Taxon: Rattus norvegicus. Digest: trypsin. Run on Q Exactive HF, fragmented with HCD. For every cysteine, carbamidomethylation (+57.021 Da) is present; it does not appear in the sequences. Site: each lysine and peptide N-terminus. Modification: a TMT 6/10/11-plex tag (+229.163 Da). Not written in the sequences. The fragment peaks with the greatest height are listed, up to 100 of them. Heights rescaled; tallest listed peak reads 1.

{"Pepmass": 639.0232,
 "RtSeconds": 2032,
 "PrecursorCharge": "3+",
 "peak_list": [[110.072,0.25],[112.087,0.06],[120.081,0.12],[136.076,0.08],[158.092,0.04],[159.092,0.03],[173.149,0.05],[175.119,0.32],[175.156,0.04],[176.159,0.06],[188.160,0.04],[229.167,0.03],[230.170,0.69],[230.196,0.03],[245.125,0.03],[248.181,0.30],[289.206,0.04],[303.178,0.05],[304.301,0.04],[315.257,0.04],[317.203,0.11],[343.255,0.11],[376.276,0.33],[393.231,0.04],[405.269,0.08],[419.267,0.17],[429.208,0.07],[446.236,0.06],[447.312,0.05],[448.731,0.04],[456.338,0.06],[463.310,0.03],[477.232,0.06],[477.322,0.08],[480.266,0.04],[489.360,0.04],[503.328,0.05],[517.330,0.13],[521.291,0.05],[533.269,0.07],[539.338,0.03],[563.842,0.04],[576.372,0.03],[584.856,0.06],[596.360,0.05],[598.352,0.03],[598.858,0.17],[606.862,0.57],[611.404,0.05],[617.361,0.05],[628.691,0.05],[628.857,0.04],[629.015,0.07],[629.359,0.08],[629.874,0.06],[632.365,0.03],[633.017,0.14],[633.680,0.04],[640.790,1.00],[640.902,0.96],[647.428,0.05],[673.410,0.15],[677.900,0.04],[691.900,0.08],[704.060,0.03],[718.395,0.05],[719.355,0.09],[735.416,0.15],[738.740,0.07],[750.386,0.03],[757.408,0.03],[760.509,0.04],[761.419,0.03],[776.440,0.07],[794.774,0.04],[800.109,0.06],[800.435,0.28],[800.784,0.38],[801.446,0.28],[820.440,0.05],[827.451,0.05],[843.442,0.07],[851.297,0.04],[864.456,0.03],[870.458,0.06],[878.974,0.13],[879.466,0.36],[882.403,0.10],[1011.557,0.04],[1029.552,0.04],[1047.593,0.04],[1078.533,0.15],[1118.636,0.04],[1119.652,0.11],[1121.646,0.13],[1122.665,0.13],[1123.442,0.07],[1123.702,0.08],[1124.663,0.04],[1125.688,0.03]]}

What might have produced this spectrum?
* SYKPVYWSPSSR: near certain

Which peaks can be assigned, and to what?
  112.087 immonium R-NH3
  136.076 immonium Y
  158.092 y1-NH3
  159.092 immonium W
  175.119 y1
  230.170 intact tag
  245.125 y2-NH3
  289.206 a1
  317.203 b1
  419.267 b3^2
  429.208 y4-NH3
  446.236 y4
  480.266 b2
  517.330 b5^2
  533.269 y5
  598.858 b6^2
  633.017 precursor-H2O^3
  691.900 b7^2
  718.395 y10^2
  719.355 y6
  735.416 b8^2
  827.451 b10^2
  882.403 y7
  1078.533 y9

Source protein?
Isoleucine--tRNA ligase, mitochondrial (Iars2, A0A0G2K261), residues 239 to 250 (shared; other genes: 1).

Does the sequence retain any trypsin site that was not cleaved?
Missed sites: 0.